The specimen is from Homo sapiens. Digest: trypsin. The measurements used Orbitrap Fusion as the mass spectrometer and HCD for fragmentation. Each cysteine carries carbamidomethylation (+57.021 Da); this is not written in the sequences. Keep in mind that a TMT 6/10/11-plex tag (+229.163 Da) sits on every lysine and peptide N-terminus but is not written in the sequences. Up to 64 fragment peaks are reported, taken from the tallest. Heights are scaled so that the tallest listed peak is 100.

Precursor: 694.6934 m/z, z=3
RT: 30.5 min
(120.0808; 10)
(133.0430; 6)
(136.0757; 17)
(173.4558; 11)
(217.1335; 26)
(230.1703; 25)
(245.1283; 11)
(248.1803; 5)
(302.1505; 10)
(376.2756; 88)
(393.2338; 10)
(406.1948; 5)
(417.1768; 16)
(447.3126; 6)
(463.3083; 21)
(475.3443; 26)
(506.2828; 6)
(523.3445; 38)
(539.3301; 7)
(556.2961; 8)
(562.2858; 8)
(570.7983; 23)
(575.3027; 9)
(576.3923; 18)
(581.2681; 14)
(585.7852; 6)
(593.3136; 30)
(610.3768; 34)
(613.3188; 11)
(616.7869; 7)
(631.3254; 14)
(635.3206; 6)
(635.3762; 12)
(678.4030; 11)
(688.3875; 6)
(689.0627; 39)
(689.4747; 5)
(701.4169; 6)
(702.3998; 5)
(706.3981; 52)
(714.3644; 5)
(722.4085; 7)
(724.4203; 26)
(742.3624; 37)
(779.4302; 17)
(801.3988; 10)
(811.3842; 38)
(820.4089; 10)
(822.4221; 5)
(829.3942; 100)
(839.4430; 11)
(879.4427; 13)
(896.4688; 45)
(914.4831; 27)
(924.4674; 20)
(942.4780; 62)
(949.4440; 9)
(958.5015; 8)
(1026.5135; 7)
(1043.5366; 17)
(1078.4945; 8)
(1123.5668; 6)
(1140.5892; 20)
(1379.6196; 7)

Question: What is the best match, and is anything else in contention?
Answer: YYGESLPFGDNSFK 99%

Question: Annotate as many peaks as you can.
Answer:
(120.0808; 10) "immonium F"
(133.0430; 6) "?"
(136.0757; 17) "immonium Y"
(173.4558; 11) "?"
(217.1335; 26) "int. PF-CO"
(230.1703; 25) "tag ion"
(245.1283; 11) "int. PF"
(248.1803; 5) "?"
(302.1505; 10) "int. PFG"
(376.2756; 88) "y1"
(393.2338; 10) "b1"
(406.1948; 5) "?"
(417.1768; 16) "int. PFGD"
(447.3126; 6) "?"
(463.3083; 21) "?"
(475.3443; 26) "?"
(506.2828; 6) "?"
(523.3445; 38) "y2"
(539.3301; 7) "?"
(556.2961; 8) "b2"
(562.2858; 8) "y8-NH3^2+"
(570.7983; 23) "y8^2+"
(575.3027; 9) "?"
(576.3923; 18) "?"
(581.2681; 14) "?"
(585.7852; 6) "?"
(593.3136; 30) "?"
(610.3768; 34) "y3"
(613.3188; 11) "b3"
(616.7869; 7) "?"
(631.3254; 14) "?"
(635.3206; 6) "?"
(635.3762; 12) "?"
(678.4030; 11) "?"
(688.3875; 6) "?"
(689.0627; 39) "?"
(689.4747; 5) "?"
(701.4169; 6) "?"
(702.3998; 5) "?"
(706.3981; 52) "?"
(714.3644; 5) "a4"
(722.4085; 7) "?"
(724.4203; 26) "y4"
(742.3624; 37) "b4"
(779.4302; 17) "?"
(801.3988; 10) "a5"
(811.3842; 38) "b5-H2O"
(820.4089; 10) "?"
(822.4221; 5) "y5-NH3"
(829.3942; 100) "b5"
(839.4430; 11) "y5"
(879.4427; 13) "y6-NH3"
(896.4688; 45) "y6"
(914.4831; 27) "a6"
(924.4674; 20) "b6-H2O"
(942.4780; 62) "b6"
(949.4440; 9) "?"
(958.5015; 8) "?"
(1026.5135; 7) "y7-NH3"
(1043.5366; 17) "y7"
(1078.4945; 8) "?"
(1123.5668; 6) "y8-NH3"
(1140.5892; 20) "y8"
(1379.6196; 7) "?"

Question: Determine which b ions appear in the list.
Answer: b1, b2, b3, b4, b5 and b6.

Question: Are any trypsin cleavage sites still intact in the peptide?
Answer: Missed sites: 0.

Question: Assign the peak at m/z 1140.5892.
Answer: The peak at m/z 1140.5892 belongs to y8, i.e. the last 8 residues (PFGDNSFK), charge 1+.